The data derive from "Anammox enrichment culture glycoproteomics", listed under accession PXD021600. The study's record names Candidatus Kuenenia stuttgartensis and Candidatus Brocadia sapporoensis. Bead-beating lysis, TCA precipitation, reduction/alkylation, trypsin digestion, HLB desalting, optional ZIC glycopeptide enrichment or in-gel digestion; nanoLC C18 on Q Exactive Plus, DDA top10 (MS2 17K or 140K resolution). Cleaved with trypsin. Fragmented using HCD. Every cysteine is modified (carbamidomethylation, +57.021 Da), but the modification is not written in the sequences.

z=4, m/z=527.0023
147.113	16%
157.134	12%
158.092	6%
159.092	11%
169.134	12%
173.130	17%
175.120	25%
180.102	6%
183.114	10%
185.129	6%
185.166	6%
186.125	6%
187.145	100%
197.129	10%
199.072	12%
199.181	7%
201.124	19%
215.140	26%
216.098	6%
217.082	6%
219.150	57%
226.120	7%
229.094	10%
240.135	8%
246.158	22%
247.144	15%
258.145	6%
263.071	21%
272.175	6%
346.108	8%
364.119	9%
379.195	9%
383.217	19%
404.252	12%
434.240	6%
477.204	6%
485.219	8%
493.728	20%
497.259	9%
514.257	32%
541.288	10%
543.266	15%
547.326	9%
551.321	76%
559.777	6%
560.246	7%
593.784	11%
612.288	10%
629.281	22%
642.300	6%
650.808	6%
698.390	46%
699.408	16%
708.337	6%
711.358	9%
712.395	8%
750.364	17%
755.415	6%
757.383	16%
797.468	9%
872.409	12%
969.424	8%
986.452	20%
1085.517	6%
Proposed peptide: TLM(ox)DTINNTVNDKDMHGR(me) 75% or other 25%
Neutral mass: 2103.980 Da
Explained peaks: {"a(2)": 187.15, "b(2)-H2O": 197.13, "b(2)": 215.14, "y(2)": 246.16, "M(ox)DT-H2O internal": 346.11, "M(ox)DT internal": 364.12, "y(6)^2": 379.20, "y(3)": 383.22, "b(4)": 477.20, "y(8)-NH3^2": 485.22, "y(8)^2": 493.73, "y(4)": 514.26, "y(9)^2": 543.27, "b(5)-H2O": 560.25, "y(10)^2": 593.78, "y(5)": 629.28, "y(11)-NH3^2": 642.30, "y(11)^2": 650.81, "y(6)": 757.38, "y(7)": 872.41, "y(8)-NH3": 969.42, "y(8)": 986.45, "y(9)": 1085.52}